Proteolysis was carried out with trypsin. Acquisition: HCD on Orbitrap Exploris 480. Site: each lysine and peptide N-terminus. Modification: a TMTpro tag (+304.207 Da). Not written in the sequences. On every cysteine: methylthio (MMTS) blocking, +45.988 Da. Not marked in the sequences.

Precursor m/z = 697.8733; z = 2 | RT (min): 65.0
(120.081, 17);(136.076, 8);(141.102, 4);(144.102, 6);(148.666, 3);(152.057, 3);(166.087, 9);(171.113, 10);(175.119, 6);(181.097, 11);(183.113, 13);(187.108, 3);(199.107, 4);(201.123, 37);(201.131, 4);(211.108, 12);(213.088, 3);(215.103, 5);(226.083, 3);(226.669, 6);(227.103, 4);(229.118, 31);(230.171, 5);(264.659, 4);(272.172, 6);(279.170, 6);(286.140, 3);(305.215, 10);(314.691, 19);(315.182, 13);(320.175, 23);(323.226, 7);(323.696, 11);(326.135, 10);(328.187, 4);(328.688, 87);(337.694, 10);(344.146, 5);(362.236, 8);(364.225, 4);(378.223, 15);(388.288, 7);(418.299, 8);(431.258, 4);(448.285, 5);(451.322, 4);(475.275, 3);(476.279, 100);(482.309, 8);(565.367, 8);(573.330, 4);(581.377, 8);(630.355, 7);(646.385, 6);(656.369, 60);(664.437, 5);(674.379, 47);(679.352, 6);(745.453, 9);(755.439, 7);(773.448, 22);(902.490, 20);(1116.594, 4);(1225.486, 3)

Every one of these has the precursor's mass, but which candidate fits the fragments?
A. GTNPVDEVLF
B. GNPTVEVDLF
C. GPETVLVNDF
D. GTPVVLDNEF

Candidate B. Count the b and y ions that match: 6 for A, 9 for B, 2 for C and 2 for D.

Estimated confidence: 99%
Assignments: y1 166.087, y2 279.170, b1 362.236, b2 476.279, b3 573.330, b4 674.379, b5 773.448, b6 902.490, b8 1116.594, b4-H2O 656.369, b5-H2O 755.439, a2 448.285, a4 646.385, a5 745.453, internal-EVD-H2O 326.135, internal-VEV 328.187, internal-EVD 344.146, imm(F) 120.081, cleaved tag 305.215